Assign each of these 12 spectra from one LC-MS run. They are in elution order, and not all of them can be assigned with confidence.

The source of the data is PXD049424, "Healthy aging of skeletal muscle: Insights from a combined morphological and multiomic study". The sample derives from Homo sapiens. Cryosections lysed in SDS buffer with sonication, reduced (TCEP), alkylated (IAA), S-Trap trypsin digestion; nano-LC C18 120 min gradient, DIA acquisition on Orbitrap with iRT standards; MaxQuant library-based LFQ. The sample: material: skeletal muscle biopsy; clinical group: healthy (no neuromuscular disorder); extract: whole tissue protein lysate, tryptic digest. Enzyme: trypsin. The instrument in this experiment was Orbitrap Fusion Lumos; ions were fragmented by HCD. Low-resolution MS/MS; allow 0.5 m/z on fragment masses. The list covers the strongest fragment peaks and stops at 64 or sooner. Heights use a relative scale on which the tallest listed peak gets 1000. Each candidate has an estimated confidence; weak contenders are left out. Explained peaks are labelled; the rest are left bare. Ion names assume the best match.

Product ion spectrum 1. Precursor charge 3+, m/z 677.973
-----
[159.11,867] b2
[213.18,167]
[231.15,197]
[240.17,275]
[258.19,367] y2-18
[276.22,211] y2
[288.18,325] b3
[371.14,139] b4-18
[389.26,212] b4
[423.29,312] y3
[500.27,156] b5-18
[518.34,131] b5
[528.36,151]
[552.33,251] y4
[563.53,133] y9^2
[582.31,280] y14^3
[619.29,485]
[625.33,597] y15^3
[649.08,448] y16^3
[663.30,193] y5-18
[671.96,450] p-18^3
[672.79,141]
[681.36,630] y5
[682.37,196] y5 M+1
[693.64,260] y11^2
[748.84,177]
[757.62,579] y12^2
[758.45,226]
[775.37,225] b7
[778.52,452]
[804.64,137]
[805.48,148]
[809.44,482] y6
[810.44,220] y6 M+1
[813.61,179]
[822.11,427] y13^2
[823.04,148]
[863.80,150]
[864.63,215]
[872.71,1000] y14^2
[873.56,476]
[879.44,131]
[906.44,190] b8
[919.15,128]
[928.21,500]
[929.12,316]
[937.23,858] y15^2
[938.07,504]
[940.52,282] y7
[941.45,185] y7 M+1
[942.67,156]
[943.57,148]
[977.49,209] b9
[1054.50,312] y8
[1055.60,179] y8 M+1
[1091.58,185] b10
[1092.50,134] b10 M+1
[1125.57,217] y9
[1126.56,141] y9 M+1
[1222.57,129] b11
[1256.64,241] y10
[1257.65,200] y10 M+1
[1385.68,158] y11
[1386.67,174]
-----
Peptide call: SAETEKEMANMKEEFEK at M+1
Confidence: good
Not ruled out: SAETEKEMAN[+0.9840]MKEEFEK - speculative
The 1 Da shift has two readings: isotope or deamidation.
Monoisotopic mass: 2029.8973 Da
Bond coverage: 15 of 16

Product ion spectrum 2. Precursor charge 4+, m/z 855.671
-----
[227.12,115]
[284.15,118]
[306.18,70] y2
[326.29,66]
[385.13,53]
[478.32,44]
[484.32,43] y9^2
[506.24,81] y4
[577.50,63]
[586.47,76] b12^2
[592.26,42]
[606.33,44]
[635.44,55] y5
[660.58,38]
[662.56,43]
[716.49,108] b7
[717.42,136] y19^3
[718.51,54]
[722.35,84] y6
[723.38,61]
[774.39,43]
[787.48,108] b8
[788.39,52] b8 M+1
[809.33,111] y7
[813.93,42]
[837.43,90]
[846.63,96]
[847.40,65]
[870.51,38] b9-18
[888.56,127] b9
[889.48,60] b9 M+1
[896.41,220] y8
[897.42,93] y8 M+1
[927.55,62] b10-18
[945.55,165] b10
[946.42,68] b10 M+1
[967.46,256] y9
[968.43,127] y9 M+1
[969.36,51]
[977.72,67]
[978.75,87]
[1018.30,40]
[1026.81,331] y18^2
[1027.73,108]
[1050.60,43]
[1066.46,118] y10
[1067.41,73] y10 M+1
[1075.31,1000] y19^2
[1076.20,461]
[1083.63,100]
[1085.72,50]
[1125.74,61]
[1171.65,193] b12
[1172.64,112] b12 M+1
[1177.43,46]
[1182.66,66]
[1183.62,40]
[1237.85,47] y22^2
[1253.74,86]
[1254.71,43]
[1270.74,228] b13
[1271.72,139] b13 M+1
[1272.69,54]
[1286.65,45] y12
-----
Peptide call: KTQASTVATGPEVPPPWKQEGYVASSSEAEMR at M+1
Confidence: good
Not ruled out: KTQASTVATGPEVPPPWKQ[+0.9840]EGYVASSSEAEMR - speculative
The 1 Da shift has two readings: isotope or deamidation.
Monoisotopic mass: 3417.6511 Da
Bond coverage: 16 of 31
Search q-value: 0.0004

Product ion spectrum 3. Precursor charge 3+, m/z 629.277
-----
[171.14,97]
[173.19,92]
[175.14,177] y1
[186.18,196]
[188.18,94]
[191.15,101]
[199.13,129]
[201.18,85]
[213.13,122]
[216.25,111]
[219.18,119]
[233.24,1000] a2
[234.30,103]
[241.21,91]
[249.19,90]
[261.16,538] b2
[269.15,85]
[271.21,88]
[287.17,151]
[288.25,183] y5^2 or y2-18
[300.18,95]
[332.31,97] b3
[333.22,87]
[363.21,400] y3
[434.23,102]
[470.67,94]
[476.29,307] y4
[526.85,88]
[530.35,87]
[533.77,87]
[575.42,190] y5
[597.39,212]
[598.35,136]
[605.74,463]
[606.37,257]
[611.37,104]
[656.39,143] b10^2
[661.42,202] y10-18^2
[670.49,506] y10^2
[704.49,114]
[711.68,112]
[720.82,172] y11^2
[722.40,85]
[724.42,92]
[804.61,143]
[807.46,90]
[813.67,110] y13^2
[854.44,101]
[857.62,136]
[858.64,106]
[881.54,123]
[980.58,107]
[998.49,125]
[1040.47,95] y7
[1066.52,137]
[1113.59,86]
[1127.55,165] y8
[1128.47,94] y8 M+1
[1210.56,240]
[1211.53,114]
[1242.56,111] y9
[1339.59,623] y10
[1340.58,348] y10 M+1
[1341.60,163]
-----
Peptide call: IFANTPDSGC[+305.0682]VLGMR
Confidence: good
Not ruled out: none found
Monoisotopic mass: 1884.8168 Da
Bond coverage: 11 of 14
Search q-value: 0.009

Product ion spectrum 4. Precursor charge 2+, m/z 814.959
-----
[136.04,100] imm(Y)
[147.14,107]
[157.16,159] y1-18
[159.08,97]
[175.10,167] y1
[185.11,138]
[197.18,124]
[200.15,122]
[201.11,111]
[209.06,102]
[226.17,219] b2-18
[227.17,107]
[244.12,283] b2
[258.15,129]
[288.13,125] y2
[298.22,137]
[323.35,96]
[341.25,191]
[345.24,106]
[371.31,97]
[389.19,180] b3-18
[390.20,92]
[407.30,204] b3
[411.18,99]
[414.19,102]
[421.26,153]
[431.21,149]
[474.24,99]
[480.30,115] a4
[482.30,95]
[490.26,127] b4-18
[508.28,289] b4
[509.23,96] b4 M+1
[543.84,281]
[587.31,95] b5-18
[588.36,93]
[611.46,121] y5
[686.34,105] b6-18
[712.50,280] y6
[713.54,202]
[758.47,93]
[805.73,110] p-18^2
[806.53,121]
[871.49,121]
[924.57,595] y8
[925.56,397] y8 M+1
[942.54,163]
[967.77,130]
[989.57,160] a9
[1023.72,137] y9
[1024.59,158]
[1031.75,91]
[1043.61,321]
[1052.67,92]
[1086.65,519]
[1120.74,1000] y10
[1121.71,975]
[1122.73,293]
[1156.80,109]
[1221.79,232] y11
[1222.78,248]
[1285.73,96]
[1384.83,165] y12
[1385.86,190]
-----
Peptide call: DKYTPVPDTPILIR at M+1
Confidence: firm
Not ruled out: none found
Monoisotopic mass: 1626.8981 Da
Bond coverage: 9 of 13
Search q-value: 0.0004

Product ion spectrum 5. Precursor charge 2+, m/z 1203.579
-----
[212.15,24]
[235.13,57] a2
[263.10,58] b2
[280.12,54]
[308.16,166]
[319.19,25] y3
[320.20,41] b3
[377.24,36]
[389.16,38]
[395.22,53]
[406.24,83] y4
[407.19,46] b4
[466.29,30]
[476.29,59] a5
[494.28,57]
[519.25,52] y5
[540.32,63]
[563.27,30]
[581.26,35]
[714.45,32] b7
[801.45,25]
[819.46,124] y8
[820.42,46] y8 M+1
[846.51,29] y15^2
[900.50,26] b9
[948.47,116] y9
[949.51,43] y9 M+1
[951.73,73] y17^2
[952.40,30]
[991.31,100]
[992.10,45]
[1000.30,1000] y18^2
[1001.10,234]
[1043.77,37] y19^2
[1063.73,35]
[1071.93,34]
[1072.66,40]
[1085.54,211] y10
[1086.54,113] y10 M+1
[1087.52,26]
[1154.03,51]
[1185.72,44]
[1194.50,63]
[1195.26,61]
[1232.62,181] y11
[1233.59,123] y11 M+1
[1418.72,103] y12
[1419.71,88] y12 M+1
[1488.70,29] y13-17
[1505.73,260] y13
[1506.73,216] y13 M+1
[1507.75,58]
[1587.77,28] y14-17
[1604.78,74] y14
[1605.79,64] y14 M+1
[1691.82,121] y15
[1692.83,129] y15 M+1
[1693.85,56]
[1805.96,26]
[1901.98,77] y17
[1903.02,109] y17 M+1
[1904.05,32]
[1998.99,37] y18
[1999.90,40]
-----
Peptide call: VYGSPPISVSWFHEGNEISSGR at M+1
Confidence: firm
Not ruled out: none found
Monoisotopic mass: 2404.1448 Da
Bond coverage: 15 of 21
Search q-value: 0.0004

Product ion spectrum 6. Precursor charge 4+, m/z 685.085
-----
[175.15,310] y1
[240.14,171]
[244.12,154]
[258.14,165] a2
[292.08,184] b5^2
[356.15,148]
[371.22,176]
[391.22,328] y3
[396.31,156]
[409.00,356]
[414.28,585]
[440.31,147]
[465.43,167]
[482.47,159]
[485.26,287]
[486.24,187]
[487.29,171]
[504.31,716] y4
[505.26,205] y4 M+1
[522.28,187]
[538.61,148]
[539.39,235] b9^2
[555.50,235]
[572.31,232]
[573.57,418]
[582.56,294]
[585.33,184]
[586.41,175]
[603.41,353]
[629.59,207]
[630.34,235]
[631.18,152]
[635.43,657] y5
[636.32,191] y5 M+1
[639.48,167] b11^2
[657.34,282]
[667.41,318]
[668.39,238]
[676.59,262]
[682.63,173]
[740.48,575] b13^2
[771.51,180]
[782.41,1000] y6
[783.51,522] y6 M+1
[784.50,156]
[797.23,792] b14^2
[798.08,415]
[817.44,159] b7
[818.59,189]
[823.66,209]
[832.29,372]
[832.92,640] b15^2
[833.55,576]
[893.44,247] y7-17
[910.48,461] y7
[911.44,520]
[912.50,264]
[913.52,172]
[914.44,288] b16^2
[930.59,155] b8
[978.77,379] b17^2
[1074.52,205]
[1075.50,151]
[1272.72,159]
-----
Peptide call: RQ[+0.9840]EAPPHIFSISDNAYQFMLTDR
Confidence: speculative
Not ruled out: none found

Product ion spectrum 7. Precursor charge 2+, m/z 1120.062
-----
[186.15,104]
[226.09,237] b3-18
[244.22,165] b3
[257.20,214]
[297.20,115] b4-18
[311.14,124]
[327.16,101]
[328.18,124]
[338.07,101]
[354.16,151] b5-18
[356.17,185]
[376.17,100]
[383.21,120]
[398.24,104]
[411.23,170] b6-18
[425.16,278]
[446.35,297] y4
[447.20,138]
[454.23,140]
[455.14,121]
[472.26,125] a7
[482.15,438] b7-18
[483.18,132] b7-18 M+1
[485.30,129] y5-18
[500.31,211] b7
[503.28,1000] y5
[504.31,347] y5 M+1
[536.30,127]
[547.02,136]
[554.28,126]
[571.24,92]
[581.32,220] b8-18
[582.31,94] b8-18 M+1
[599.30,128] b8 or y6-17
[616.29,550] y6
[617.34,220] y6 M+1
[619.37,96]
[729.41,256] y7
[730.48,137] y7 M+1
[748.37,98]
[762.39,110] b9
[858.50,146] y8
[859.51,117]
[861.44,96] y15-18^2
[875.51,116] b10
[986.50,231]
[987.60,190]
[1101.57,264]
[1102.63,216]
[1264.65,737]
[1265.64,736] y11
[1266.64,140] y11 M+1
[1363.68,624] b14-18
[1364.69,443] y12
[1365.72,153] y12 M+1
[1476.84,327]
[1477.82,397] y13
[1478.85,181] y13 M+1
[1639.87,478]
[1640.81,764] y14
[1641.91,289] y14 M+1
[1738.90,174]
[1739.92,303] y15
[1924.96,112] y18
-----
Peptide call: GSVAGGAVYLVYDQ[+0.9840]ELLGPSDK
Confidence: fair
Not ruled out: GSVAGGAVYLVYDQELLGPSDK at M+1 - speculative
The 1 Da shift has two readings: isotope or deamidation.

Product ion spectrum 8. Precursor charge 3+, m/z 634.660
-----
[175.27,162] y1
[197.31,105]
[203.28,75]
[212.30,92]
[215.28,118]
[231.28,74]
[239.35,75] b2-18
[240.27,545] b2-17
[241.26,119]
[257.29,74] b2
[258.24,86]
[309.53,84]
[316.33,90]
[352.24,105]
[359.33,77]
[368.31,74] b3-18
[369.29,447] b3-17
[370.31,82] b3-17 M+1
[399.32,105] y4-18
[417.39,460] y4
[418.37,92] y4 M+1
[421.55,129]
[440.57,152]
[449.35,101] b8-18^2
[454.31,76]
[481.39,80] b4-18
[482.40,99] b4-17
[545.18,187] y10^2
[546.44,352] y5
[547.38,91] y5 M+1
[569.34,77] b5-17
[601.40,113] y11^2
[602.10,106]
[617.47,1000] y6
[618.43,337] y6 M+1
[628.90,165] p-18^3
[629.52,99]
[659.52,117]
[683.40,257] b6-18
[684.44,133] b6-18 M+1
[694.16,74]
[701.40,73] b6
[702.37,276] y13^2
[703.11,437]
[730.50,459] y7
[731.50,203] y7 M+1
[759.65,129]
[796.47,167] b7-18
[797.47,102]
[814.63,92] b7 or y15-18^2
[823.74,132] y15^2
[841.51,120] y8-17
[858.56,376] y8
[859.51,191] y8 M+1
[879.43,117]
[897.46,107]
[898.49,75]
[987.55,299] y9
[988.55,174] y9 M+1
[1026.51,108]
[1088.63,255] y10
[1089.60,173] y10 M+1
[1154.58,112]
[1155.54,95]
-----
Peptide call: QQEISDLTEQIAEGGKR
Confidence: firm
Not ruled out: none found
Monoisotopic mass: 1900.9490 Da
Bond coverage: 11 of 16
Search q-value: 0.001

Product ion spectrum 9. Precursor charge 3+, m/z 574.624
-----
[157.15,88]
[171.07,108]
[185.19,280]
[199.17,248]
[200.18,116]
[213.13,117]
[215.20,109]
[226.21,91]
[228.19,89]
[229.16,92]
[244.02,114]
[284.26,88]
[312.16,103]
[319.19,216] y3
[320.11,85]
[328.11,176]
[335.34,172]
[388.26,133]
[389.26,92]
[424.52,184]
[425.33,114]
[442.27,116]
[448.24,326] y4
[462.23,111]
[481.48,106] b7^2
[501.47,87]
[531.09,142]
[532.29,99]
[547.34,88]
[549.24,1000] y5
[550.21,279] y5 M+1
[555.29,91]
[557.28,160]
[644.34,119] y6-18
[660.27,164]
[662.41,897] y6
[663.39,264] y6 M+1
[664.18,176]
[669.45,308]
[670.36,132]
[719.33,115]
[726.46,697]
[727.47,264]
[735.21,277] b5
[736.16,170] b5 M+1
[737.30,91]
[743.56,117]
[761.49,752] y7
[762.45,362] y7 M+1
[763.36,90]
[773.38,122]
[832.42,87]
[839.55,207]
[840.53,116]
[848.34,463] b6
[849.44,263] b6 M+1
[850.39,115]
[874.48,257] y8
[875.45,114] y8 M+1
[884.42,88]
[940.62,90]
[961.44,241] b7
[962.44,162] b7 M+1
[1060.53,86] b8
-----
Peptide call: C[+305.0682]LAAALIVLTESGR
Confidence: fair
Not ruled out: none found

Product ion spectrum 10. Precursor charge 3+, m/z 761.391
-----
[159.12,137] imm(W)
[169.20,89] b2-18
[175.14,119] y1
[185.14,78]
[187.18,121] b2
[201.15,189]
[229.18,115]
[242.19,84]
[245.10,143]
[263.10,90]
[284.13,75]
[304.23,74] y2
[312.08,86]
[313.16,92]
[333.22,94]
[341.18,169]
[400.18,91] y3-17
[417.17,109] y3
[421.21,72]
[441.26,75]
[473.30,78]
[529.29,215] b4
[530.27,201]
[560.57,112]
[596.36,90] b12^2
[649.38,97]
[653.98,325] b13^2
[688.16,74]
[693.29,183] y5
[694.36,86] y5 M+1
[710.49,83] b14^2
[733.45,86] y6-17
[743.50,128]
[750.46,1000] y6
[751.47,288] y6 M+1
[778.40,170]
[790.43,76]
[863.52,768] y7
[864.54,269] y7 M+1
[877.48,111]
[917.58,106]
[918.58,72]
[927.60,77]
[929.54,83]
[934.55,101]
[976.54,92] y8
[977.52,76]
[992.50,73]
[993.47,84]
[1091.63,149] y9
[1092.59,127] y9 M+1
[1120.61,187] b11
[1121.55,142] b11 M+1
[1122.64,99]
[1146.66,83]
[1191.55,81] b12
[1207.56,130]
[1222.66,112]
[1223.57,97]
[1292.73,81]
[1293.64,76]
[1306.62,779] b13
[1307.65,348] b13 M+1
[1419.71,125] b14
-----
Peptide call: VSWRPPADD[-18.0106]GGADILGYILER
Confidence: tentative
Not ruled out: VSWRPPAD[-18.0106]DGGADILGYILER - tentative
The peaks do not settle the modification site.

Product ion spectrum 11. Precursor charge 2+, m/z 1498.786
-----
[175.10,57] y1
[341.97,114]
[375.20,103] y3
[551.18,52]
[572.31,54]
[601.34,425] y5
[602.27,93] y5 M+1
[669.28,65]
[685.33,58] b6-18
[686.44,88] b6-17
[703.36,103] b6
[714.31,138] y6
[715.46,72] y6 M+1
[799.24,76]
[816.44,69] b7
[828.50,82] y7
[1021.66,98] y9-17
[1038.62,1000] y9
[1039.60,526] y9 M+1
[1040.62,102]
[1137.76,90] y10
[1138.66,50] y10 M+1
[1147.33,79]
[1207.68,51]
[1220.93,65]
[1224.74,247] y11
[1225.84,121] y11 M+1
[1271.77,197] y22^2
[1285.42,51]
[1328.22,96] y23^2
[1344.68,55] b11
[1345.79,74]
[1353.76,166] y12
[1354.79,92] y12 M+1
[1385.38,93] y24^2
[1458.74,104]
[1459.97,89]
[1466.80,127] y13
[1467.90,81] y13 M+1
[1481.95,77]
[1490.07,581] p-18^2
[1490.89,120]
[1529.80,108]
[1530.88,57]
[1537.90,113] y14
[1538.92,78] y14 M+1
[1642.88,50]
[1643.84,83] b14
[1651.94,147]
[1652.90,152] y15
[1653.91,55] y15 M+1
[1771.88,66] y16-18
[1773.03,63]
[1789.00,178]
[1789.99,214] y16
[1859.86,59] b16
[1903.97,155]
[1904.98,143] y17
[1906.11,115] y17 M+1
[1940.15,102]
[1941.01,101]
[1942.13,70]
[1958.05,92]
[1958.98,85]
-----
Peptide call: LNNLTFLYLDHN[+0.9840]ALESVPLNLPESLR
Confidence: good
Not ruled out: none found
Monoisotopic mass: 2995.5655 Da
Bond coverage: 19 of 25
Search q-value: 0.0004

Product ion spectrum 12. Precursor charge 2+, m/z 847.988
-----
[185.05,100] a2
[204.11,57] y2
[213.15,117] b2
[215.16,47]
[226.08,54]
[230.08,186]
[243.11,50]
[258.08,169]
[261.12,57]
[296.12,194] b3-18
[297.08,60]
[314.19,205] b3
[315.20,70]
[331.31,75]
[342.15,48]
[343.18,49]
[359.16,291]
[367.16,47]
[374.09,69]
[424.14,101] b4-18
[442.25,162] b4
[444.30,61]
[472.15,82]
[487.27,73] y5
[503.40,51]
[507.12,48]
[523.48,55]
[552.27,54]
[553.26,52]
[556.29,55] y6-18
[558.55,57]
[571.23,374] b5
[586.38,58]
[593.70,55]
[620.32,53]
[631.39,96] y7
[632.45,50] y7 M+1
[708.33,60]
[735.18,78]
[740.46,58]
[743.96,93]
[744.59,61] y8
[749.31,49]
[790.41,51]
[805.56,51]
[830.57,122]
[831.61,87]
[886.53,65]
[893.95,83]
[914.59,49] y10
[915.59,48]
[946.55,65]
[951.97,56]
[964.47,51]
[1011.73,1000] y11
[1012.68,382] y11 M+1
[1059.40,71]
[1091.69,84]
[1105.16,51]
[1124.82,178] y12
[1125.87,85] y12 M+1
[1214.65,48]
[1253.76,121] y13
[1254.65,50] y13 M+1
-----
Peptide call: [+27.9949]-AITQELPGLLGSLGLGK
Confidence: good
Not ruled out: none found
Monoisotopic mass: 1693.9614 Da
Bond coverage: 10 of 16
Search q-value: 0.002